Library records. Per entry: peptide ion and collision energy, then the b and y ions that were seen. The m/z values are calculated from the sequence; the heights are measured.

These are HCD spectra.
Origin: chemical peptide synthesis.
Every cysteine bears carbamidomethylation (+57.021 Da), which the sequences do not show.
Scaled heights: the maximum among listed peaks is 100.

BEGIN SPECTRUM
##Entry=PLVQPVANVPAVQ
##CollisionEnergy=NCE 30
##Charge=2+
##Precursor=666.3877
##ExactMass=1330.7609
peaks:
147.076; 100 [y1]
211.144; 10 [b2]
246.145; 49 [y2]
310.213; 8 [b3]
317.182; 3 [y3]
414.235; 94 [y4]
438.271; 32 [b4]
513.303; 6 [y5]
535.324; 4 [b5]
627.346; 1 [y6]
634.392; 12 [b6]
705.429; 15 [b7]
819.472; 39 [b8]
894.504; 2 [y9]
918.541; 77 [b9]
1015.594; 1 [b10]
1086.631; 21 [b11]
1185.699; 8 [b12]
END SPECTRUM

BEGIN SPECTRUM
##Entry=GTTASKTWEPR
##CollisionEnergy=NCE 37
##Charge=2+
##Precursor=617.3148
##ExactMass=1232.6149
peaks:
159.076; 8 [b2]
175.119; 17 [y1]
260.124; 7 [b3]
272.172; 100 [y2]
331.161; 3 [b4]
401.214; 6 [y3]
408.722; 3 [y6(2+)]
418.193; 3 [b5]
452.238; 5 [y7(2+)]
487.756; 5 [y8(2+)]
538.280; 8 [y9(2+)]
546.288; 1 [b6]
587.294; 23 [y4]
647.336; 4 [b7]
688.341; 60 [y5]
816.436; 26 [y6]
833.415; 1 [b8]
903.468; 51 [y7]
962.458; 2 [b9]
974.505; 26 [y8]
1075.553; 13 [y9]
END SPECTRUM

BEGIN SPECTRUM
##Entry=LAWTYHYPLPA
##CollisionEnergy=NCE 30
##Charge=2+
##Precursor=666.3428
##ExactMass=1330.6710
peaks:
185.128; 5 [b2]
187.108; 100 [y2]
300.192; 1 [y3]
371.208; 1 [b3]
468.224; 2 [b7(2+)]
560.308; 1 [y5]
772.378; 9 [b6]
860.430; 1 [y7]
935.441; 19 [b7]
961.478; 9 [y8]
1032.494; 5 [b8]
1145.578; 21 [b9]
1147.557; 3 [y9]
END SPECTRUM

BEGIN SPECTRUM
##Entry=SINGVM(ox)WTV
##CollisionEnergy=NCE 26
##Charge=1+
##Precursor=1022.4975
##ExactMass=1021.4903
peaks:
471.256; 19 [b5]
552.249; 100 [y4]
618.292; 38 [b6]
804.371; 39 [b7]
822.381; 43 [y7]
905.419; 24 [b8]
END SPECTRUM

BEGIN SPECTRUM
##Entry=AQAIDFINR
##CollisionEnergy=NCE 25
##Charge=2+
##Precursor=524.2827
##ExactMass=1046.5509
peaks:
175.119; 3 [y1]
200.103; 62 [b2]
271.140; 37 [b3]
289.162; 5 [y2]
384.224; 6 [b4]
402.246; 6 [y3]
488.764; 6 [y8(2+)]
499.251; 3 [b5]
549.314; 12 [y4]
646.320; 1 [b6]
664.341; 48 [y5]
777.425; 35 [y6]
848.462; 100 [y7]
END SPECTRUM

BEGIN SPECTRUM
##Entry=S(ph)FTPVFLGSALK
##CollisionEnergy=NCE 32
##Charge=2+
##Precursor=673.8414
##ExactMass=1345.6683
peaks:
147.113; 13 [y1]
260.197; 6 [y2]
315.074; 20 [b2]
331.234; 3 [y3]
416.122; 18 [b3]
418.266; 4 [y4]
466.284; 17 [y9(2+)]
475.287; 18 [y5]
516.808; 4 [y10(2+)]
588.372; 16 [y6]
735.440; 36 [y7]
834.508; 21 [y8]
931.561; 100 [y9]
1032.609; 6 [y10]
END SPECTRUM

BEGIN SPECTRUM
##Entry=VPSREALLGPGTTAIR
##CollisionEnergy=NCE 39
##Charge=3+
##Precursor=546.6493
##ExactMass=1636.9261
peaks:
175.119; 37 [y1]
197.128; 4 [b2]
285.156; 2 [b5(2+)]
288.203; 6 [y2]
320.674; 4 [b6(2+)]
358.208; 39 [y7(2+)]
359.240; 13 [y3]
377.216; 2 [b7(2+)]
386.719; 4 [y8(2+)]
440.262; 6 [b4]
443.261; 2 [y9(2+)]
460.288; 30 [y4]
561.336; 30 [y5]
569.304; 7 [b5]
618.357; 100 [y6]
640.341; 32 [b6]
715.410; 61 [y7]
721.410; 13 [y14(2+)]
753.425; 68 [b7]
769.936; 34 [y15(2+)]
772.431; 78 [y8]
866.509; 20 [b8]
885.515; 15 [y9]
923.531; 32 [b9]
1077.605; 2 [b11]
1198.679; 2 [y12]
END SPECTRUM

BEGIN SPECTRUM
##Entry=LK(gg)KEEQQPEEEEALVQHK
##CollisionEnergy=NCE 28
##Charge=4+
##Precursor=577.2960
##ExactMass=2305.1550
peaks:
147.113; 6 [y1]
256.153; 6 [y4(2+)]
284.172; 14 [y2]
312.695; 12 [y5(2+)]
348.214; 18 [y6(2+)]
356.229; 6 [b2]
371.708; 3 [b5(2+)]
412.230; 15 [y3]
412.735; 3 [y7(2+)]
435.738; 5 [b6(2+)]
436.886; 20 [y11(3+)]
477.256; 5 [y8(2+)]
499.767; 25 [b7(2+)]
511.299; 45 [y4]
537.921; 3 [b12(3+)]
541.777; 6 [y9(2+)]
548.293; 4 [b8(2+)]
612.815; 14 [b9(2+)]
624.383; 43 [y5]
650.985; 7 [y16(3+)]
654.825; 100 [y11(2+)]
677.336; 24 [b10(2+)]
695.420; 28 [y6]
718.854; 6 [y12(2+)]
731.698; 14 [y17(3+)]
741.857; 40 [b11(2+)]
806.378; 30 [b12(2+)]
824.462; 10 [y7]
841.897; 37 [b13(2+)]
870.468; 10 [b6]
898.439; 6 [b14(2+)]
998.527; 14 [b7]
1082.548; 6 [y9]
END SPECTRUM

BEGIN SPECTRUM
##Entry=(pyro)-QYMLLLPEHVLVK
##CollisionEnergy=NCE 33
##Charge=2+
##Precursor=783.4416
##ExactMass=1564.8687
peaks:
147.113; 8 [y1]
246.181; 4 [y2]
359.265; 4 [y3]
406.143; 98 [b3]
411.248; 12 [y7(2+)]
458.334; 6 [y4]
467.790; 4 [y8(2+)]
519.227; 82 [b4]
524.332; 2 [y9(2+)]
580.874; 2 [y10(2+)]
595.393; 9 [y5]
604.313; 3 [b10(2+)]
632.311; 21 [b5]
724.435; 3 [y6]
745.395; 1 [b6]
821.488; 100 [y7]
934.572; 44 [y8]
1047.656; 22 [y9]
1108.550; 1 [b9]
1160.740; 5 [y10]
1207.618; 2 [b10]
1320.702; 3 [b11]
1419.771; 2 [b12]
END SPECTRUM

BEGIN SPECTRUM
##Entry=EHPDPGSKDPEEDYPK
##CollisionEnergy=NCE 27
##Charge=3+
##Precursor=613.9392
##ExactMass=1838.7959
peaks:
147.113; 1 [y1]
244.166; 10 [y2]
267.109; 46 [b2]
407.229; 8 [y3]
439.201; 9 [y7(2+)]
479.188; 21 [b4]
482.212; 5 [b9(2+)]
496.714; 2 [y8(2+)]
522.256; 2 [y4]
560.761; 1 [y9(2+)]
632.788; 1 [y11(2+)]
651.298; 2 [y5]
681.315; 100 [y12(2+)]
717.294; 3 [b13(2+)]
720.295; 2 [b7]
738.828; 2 [y13(2+)]
780.341; 1 [y6]
787.354; 64 [y14(2+)]
798.826; 1 [b14(2+)]
877.394; 17 [y7]
963.417; 1 [b9]
992.421; 5 [y8]
END SPECTRUM

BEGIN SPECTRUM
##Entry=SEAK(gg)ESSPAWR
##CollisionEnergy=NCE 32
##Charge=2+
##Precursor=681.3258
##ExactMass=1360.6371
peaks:
175.119; 10 [y1]
217.082; 20 [b2]
288.119; 5 [b3]
361.198; 4 [y2]
432.235; 3 [y3]
529.288; 35 [y4]
530.257; 7 [b4]
537.770; 15 [y8(2+)]
573.289; 16 [y9(2+)]
616.320; 21 [y5]
659.299; 5 [b5]
703.352; 67 [y6]
832.395; 100 [y7]
1001.453; 2 [b9]
1074.533; 19 [y8]
1145.570; 18 [y9]
END SPECTRUM

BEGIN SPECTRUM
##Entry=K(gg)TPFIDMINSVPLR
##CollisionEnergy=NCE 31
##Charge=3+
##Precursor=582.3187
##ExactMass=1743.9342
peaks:
175.119; 5 [y1]
193.132; 3 [y3(2+)]
288.203; 1 [y2]
343.203; 1 [y6(2+)]
344.193; 9 [b2]
385.256; 42 [y3]
399.745; 1 [y7(2+)]
408.716; 6 [b6(2+)]
474.236; 4 [b7(2+)]
484.324; 14 [y4]
530.778; 1 [b8(2+)]
571.356; 30 [y5]
588.314; 9 [b4]
631.316; 2 [b10(2+)]
685.399; 100 [y6]
701.398; 7 [b5]
798.483; 13 [y7]
816.425; 37 [b6]
947.466; 36 [b7]
1044.551; 3 [y9]
1060.550; 4 [b8]
1157.635; 1 [y10]
END SPECTRUM